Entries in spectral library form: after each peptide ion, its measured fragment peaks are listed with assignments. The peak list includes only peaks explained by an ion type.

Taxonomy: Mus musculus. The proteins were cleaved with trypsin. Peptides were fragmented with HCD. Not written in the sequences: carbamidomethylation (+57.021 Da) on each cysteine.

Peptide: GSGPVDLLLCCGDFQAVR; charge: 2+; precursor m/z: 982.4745
<pre>
155.081 8 "int GP"
169.133 14 "int PV-CO"
175.119 31 "y1"
197.128 10 "int PV"
201.123 8 "int DL-CO"
229.117 7 "int DL"
299.134 8 "b4"
312.153 17 "int PVD"
345.220 13 "y3"
369.174 16 "int GPVD"
370.207 9 "a5"
380.192 8 "b5-H2O"
398.200 9 "b5"
495.216 23 "b6-H2O"
513.225 12 "b6"
608.306 18 "b7-H2O"
620.349 24 "y5"
626.315 15 "b7"
721.393 17 "b8-H2O"
739.387 13 "b8"
792.402 15 "y7"
952.422 30 "y8"
973.945 9 "p-NH3 2+"
1112.458 88 "y9"
1225.542 100 "y10"
1338.631 58 "y11"
1451.719 22 "y12"
1566.744 28 "y13"
</pre>
Certainty: almost certain

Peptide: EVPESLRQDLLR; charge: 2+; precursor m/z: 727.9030
<pre>
175.119 75 "y1"
201.123 43 "a2"
227.103 8 "int PE"
229.118 10 "b2"
401.287 71 "y3"
485.285 70 "int SLRQ"
500.799 32 "y8 2+"
605.334 46 "y10-NH3 2+"
613.847 55 "y10 2+"
644.367 10 "y5"
663.380 63 "y11 2+"
718.896 100 "p-H2O 2+"
983.555 10 "y8-NH3"
1054.515 51 "b9"
1209.656 21 "y10-NH3"
1280.687 16 "b11"
</pre>
Certainty: almost certain